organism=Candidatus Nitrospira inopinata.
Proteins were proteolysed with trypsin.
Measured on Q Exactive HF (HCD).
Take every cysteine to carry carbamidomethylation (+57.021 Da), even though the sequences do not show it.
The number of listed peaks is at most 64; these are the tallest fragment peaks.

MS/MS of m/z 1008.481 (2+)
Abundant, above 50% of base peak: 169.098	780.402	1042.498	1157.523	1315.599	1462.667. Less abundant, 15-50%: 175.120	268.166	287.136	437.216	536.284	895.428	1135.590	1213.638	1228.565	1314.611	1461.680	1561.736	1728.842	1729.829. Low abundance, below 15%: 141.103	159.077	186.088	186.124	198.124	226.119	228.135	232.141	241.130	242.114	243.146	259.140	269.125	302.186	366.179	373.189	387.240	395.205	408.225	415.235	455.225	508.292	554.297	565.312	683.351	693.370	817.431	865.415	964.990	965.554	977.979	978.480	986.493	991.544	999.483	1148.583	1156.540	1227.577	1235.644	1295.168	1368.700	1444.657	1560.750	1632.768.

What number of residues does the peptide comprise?
21 residues in total.

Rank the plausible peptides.
GAGTPAVFSAN[+0.9840]FDSGAGLYGR, very high

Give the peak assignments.
y1 175.12, y2 232.14, y3 395.21, y4 508.29, y5 565.31, y7 693.37, y8 780.40, y9 895.43, y10 1042.50, y11 1157.52, y12 1228.57, y13 1315.60, y14 1462.67, y15 1561.74, y16 1632.77, y17 1729.83, y17^2 865.42, b3 186.09, b4 287.14, b6 455.23, b7 554.30, y14-H2O 1444.66, b4-H2O 269.13, b5-H2O 366.18, b6-H2O 437.22, b7-H2O 536.28, b8-H2O 683.35, a4 259.14, precursor-H2O^2 999.48, internal PA-CO 141.10, internal GT 159.08, internal PA 169.10, internal PAV 268.17, internal PAVF 415.24

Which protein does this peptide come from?
Short chain amide porin (NITINOP_2921, A0A0S4KUZ2), residues 176 to 196.

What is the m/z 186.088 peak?
The ion b3 gives the peak at m/z 186.088; it corresponds to the first 3 residues (GAG), charge 1+.

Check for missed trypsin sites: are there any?
No missed cleavages.